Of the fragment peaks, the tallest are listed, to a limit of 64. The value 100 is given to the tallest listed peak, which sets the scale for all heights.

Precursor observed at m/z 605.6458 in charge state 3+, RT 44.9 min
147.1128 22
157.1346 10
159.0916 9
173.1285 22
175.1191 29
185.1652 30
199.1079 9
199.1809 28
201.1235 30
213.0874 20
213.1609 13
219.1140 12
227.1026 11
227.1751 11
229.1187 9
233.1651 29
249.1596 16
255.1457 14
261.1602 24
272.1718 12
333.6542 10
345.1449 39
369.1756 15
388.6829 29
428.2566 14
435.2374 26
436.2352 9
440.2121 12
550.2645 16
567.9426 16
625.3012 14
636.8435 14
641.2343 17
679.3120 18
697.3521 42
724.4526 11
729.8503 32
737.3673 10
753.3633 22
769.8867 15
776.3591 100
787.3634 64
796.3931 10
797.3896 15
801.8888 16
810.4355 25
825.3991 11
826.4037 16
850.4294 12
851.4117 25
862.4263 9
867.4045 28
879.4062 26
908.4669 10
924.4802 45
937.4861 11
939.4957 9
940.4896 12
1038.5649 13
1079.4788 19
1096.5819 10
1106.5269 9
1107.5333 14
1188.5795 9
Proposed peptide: LVPM[+15.9949]AVHNALQAYESR
Confidence: fair
Measured neutral mass: 1813.916 Da
Explained peaks: 175.12 [y1] | 625.30 [y5] | 753.36 [y6] | 937.49 [y8] | 1188.58 [y10] | 801.89 [y14++] | 851.41 [y15++] | 213.16 [b2] | 185.17 [a2]

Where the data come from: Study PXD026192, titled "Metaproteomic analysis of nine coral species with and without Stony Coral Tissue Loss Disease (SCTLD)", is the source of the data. Coral skeleton with tissue was lysed in 5% SDS by brushing and tip sonication, then reduced (DTT), alkylated (CAA) and trypsin-digested on micro S-traps; label-free bottom-up LC-MS/MS on an Orbitrap Fusion Lumos. Conditions of this sample: organism: Pseudodiploria clivosa; material: coral nubbin (tissue with skeleton). Protease: trypsin. Instrument | Orbitrap Fusion Lumos.